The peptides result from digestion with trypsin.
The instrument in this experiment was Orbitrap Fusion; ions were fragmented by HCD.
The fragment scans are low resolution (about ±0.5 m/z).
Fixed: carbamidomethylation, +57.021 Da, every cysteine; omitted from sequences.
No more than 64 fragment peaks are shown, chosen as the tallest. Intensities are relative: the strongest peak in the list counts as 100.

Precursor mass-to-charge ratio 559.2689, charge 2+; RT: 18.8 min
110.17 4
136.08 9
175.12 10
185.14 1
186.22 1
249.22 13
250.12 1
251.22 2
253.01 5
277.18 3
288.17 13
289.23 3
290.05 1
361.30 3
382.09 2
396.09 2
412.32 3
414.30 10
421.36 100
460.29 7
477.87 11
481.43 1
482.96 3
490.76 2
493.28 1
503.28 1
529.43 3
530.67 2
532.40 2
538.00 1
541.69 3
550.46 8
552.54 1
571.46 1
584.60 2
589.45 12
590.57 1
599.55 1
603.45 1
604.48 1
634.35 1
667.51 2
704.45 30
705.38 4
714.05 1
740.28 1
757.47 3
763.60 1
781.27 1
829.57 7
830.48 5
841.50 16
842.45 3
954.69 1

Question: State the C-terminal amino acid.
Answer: Arginine (R)

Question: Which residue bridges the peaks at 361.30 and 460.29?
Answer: Observed 98.99, residue mass 99.07, matched to valine (V).

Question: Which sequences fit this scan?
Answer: YLHDEVADR (prob. 99%)

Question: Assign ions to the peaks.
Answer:
H immonium	110.17
y1	175.12
a2	249.22
b2	277.18
y3	361.30
y7-H2O^2+	412.32
b3	414.30
y7^2+	421.36
y4	460.29
y8^2+	477.87
b4	529.43
precursor-H2O^2+	550.46
y5	589.45
y5 M+1	590.57
y6	704.45
y6 M+1	705.38
b6	757.47
y7	841.50
y7 M+1	842.45